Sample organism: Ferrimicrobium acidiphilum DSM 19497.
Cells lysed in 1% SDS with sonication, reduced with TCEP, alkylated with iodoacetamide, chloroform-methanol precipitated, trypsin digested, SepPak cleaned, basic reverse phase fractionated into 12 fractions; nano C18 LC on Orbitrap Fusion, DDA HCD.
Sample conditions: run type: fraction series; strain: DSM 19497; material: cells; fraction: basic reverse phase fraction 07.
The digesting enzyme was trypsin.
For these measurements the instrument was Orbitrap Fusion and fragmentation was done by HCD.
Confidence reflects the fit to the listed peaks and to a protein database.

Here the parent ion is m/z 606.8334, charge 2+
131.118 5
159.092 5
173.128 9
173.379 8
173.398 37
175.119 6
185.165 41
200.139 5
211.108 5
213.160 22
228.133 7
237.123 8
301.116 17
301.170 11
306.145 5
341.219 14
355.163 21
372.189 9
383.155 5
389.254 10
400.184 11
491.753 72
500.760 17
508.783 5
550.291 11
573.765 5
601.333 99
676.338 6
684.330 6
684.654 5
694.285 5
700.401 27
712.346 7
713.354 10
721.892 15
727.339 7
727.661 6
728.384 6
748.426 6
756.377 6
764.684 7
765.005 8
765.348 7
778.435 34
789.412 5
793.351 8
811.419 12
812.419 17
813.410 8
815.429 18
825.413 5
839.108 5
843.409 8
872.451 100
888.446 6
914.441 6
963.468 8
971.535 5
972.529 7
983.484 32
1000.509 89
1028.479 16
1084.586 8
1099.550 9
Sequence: IVQGDVPDTLR
Certainty: high, 99%
Modified residues: none | Formula: C52H89N15O18 | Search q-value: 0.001 | Precursor neutral mass: 1211.652 Da
Annotated peaks:
131.118 5 <?>
159.092 5 <?>
173.128 9 <?>
173.379 8 <?>
173.398 37 <?>
175.119 6 <y_1>
185.165 41 <a_2>
200.139 5 <internal-VQ-CO>
211.108 5 <?>
213.160 22 <b_2>
228.133 7 <internal-VQ>
237.123 8 <?>
301.116 17 <internal-QGD>
301.170 11 <y_5++>
306.145 5 <?>
341.219 14 <b_3>
355.163 21 <?>
372.189 9 <?>
383.155 5 <?>
389.254 10 <y_3>
400.184 11 <internal-VQGD>
491.753 72 <y_9-H2O++>
500.760 17 <y_9++>
508.783 5 <?>
550.291 11 <y_10++>
573.765 5 <?>
601.333 99 <y_5>
676.338 6 <?>
684.330 6 <?>
684.654 5 <?>
694.285 5 <?>
700.401 27 <y_6>
712.346 7 <?>
713.354 10 <?>
721.892 15 <?>
727.339 7 <?>
727.661 6 <?>
728.384 6 <?>
748.426 6 <?>
756.377 6 <?>
764.684 7 <?>
765.005 8 <?>
765.348 7 <?>
778.435 34 <?>
789.412 5 <?>
793.351 8 <?>
811.419 12 <?>
812.419 17 <?>
813.410 8 <?>
815.429 18 <y_7>
825.413 5 <?>
839.108 5 <?>
843.409 8 <?>
872.451 100 <y_8>
888.446 6 <?>
914.441 6 <?>
963.468 8 <?>
971.535 5 <?>
972.529 7 <?>
983.484 32 <y_9-NH3>
1000.509 89 <y_9>
1028.479 16 <?>
1084.586 8 <?>
1099.550 9 <?>